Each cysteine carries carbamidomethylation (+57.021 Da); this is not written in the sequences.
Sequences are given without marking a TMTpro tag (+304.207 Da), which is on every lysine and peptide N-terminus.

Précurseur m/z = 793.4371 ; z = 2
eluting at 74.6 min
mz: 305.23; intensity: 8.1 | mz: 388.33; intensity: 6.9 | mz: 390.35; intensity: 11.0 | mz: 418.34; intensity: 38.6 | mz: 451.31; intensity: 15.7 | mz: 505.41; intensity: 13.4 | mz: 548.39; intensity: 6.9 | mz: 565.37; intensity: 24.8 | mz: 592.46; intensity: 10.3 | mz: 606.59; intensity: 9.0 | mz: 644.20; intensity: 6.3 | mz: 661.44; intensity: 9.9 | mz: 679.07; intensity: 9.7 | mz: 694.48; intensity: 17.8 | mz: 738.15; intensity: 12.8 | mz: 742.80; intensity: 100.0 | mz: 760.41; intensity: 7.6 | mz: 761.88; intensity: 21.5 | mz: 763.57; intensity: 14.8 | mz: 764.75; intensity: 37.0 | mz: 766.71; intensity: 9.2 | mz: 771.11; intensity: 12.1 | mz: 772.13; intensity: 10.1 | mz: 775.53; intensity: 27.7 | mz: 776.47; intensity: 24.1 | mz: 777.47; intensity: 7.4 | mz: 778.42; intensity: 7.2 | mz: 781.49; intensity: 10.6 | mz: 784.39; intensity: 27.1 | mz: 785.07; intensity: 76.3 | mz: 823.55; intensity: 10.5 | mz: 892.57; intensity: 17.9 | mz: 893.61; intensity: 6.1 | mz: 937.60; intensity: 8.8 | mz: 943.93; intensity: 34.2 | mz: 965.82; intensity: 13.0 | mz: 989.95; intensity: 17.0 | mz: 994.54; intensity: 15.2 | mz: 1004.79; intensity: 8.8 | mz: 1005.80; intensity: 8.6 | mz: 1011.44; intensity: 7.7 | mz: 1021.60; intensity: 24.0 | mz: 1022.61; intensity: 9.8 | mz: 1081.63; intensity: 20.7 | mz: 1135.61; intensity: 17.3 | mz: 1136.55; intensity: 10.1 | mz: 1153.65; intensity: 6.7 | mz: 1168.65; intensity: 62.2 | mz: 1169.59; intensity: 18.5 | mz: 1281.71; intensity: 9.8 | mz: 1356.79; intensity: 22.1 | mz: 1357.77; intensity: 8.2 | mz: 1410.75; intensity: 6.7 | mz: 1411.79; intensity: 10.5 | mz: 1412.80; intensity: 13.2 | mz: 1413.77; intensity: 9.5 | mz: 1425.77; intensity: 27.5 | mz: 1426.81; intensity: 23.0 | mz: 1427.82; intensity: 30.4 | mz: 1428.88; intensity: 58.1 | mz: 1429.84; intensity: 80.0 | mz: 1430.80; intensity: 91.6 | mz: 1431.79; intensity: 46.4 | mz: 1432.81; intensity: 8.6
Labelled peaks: y1 +K at 451.31, y2 +N at 565.37, y3 +E at 694.48, y4 +E at 823.55, y5 +N at 937.60, y6 +G at 994.54, y7 +S at 1081.63, y8 +S at 1168.65, b1 +L at 418.34, b2 +S at 505.41, b3 +S at 592.46, b5 +GN at 763.57, b6 +E at 892.57, b7 +E at 1021.60, b8 +N at 1135.61, y2-NH3 at 548.39, a1 at 390.35, precursor-H2O^2 at 784.39, b6+i at 893.61, b7+i at 1022.61, b8+i at 1136.55, y8+i at 1169.59
Plausible peptides:
  LSSGNEENK: 0.99
Molecular formula: C54[13C]14H114N14[15N]4O24; Calculated monoisotopic mass: 1584.8604 Da; Explained intensity: 30%; Order taken from the database: none

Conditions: The specimen is from Homo sapiens. Sample conditions: strain: HEK293A; material: cells; extract: streptavidin pulldown of biotinylated proteins; multiplexed conditions: Galphaq(Q209L)-TurboID, Galphaq(wild type)-TurboID, TurboID-CaaX control. The digestion used trypsin. Acquisition details: instrument Orbitrap Fusion, fragmentation CID. Fragment tolerance: 0.5 m/z.